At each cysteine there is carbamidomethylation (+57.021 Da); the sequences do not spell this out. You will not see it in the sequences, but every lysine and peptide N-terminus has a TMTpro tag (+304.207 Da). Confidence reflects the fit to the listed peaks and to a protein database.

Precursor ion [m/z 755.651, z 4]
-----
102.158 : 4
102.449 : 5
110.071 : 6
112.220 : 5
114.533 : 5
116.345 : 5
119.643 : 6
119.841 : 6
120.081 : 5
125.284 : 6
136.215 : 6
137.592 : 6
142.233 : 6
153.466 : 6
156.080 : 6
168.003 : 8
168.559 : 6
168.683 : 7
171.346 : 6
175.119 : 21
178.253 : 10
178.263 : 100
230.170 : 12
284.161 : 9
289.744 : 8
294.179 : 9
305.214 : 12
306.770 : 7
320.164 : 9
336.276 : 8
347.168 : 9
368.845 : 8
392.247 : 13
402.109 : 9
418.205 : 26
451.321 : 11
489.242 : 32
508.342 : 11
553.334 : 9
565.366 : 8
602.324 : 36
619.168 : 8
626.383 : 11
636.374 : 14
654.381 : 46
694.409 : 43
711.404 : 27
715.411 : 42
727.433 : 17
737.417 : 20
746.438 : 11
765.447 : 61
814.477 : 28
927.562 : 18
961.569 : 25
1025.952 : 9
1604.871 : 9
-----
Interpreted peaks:
y1	175.12
y3	347.17
y4	418.21
y5	489.24
y6	602.32
y7	715.41
y8	814.48
y9	927.56
b2	565.37
b3	694.41
b4	765.45
b6	961.57
int PVS	284.16
imm. F	120.08
cleaved tag	305.21
Peptide call: FLEAPVSGNQQLSNDGMLVILAAGDR
Assignment confidence: 90%
Also possible: none in contention
Modified residues: only the fixed ones; Elemental formula: C125[13C]7H216N34[15N]2O42S; Protein: Cytokine-like nuclear factor N-PAC (Glyr1, Q922P9); Position in protein: 375-400; Stretches of unproven order: F1-L2, P5-V6, S7-M17, G24-D25

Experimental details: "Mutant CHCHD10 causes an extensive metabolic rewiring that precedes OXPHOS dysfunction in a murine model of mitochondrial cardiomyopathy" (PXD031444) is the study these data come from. The sample is from Mus musculus. Digestion was done with trypsin. MS instrument: Orbitrap Fusion Lumos | fragmentation: HCD.